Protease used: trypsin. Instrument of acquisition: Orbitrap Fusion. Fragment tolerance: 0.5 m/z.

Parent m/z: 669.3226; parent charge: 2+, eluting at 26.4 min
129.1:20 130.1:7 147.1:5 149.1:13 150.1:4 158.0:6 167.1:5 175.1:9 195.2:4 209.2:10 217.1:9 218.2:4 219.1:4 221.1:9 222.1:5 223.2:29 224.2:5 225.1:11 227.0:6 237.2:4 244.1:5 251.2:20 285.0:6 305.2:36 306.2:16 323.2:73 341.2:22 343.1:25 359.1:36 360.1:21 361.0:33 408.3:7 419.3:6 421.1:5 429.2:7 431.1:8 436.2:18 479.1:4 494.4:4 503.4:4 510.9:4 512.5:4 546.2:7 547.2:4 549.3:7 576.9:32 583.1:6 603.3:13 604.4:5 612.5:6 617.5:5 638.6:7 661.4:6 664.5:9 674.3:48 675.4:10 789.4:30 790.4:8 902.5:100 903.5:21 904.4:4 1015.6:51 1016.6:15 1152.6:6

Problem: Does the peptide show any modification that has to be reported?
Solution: Yes. Mods: carbamidomethylation on C9.

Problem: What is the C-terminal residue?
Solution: Arginine [R].

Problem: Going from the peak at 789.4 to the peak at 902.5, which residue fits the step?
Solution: gap=113.1; residue=leucine or isoleucine (L/I); residue mass=113.1

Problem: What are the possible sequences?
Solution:
- NAHILDAGC[+57.0215]GPGR	0.99

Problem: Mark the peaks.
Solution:
175.1: y1
305.2: b3-H2O
323.2: b3
408.3: a4
419.3: b4-NH3
436.2: b4
546.2: y5
549.3: b5
576.9: y11^2+
603.3: y6
604.4: y6 13C
612.5: y12^2+
664.5: b6
674.3: y7
675.4: y7 13C
789.4: y8
790.4: y8 13C
902.5: y9
903.5: y9 13C
1015.6: y10
1016.6: y10 13C
1152.6: y11

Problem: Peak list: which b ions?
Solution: b3, b4, b5 and b6.